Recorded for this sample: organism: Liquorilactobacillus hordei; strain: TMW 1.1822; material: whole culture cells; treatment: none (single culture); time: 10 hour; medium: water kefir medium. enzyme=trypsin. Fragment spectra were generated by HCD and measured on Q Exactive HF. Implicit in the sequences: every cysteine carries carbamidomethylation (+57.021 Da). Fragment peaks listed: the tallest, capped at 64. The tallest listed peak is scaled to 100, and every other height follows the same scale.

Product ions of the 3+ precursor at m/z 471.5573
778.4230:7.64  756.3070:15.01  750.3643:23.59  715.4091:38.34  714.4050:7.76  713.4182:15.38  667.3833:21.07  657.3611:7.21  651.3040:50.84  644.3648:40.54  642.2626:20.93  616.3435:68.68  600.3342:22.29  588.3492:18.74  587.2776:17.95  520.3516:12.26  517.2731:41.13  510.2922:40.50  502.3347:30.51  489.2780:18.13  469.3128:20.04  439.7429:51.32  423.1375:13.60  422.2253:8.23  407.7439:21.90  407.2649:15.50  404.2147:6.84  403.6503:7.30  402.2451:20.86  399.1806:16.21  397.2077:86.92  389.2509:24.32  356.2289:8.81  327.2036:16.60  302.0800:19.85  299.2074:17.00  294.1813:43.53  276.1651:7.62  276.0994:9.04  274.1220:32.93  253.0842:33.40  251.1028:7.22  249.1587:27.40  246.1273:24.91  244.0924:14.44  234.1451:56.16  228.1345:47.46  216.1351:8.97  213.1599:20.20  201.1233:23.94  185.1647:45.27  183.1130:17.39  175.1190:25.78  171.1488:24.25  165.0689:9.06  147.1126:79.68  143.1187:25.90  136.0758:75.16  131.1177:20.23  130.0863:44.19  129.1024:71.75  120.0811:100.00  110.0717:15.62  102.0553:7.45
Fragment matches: 147.1126: y1+; 234.1451: y2+; 397.2077: y3+; 510.2922: y4+; 657.3611: y5+; 399.1806: b3+; 642.2626: b5+; 756.3070: b6+; 129.1024: y1-H2O+; 130.0863: y1-NH3+; 216.1351: y2-H2O+; 102.0553: imm. E; 110.0717: imm. H; 120.0811: imm. F; 136.0758: imm. Y
Rank 1: NFHNENFLYSK
Chance of being right: 99%
Modified residues: none
Chemical formula: C65H89N17O19
Theoretical neutral mass: 1411.6521 Da
Precursor error: -1.4 ppm
Matched intensity: 36%
Bonds covered: 7 of 10
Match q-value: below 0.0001
Organism: Liquorilactobacillus hordei
Measured neutral mass: 1411.650 Da
Stretches of unproven order: N1-H3, N4-E5